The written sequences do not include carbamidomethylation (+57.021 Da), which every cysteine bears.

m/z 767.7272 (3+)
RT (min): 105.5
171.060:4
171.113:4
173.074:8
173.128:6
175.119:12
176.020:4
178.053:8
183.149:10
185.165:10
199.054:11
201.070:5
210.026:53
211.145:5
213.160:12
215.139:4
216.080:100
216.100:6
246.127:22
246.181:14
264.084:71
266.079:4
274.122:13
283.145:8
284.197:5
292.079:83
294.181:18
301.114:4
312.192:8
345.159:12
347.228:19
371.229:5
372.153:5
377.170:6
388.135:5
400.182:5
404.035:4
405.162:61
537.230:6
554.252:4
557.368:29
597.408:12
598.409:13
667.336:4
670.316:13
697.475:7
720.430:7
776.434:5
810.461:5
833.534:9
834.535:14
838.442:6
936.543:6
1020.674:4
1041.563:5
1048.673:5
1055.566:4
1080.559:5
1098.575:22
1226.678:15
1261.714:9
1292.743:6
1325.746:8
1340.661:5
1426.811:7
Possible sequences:
#1 CMLVANDATVKGGTYYPITVK	near certain
Mods: only the fixed ones
Error: +2.3 ppm
Backbone bonds with an ion: 10 of 20
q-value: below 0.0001
Protein match: 3-methylcrotonoyl-coA carboxylase beta subunit, putative (LtaPh_1106200, A0A640KGP9)
Location: 278-298
Taxon: Leishmania tarentolae
Residues whose order the peaks leave open: C1-M2, V4-T9, G13-Y15, P17-I18, V20-K21
Identified fragments: 292.08: b2+, 264.08: a2+, 405.16: b3+, 557.37: y5+, 1098.58: y10+, 347.23: y3+, 294.18: internal PIT-H2O, 1226.68: y11+, 246.18: y2+, 213.16: internal LV, 183.15: internal PI-CO, 185.17: internal LV-CO, 312.19: internal PIT, 1325.75: y12+, 720.43: y6+, 377.17: a3+, 284.20: internal LVA, 400.18: internal VAND, 211.15: internal PI, 1041.56: y9+, 372.15: internal ANDA, 171.11: internal VA, 301.11: internal AND, 215.14: internal IT

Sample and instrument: Species in the dataset: Leishmania tarentolae and Trypanosoma cruzi cruzi. Proteins were proteolysed with trypsin. The mass spectrometer used was Q Exactive, with HCD as the fragmentation method.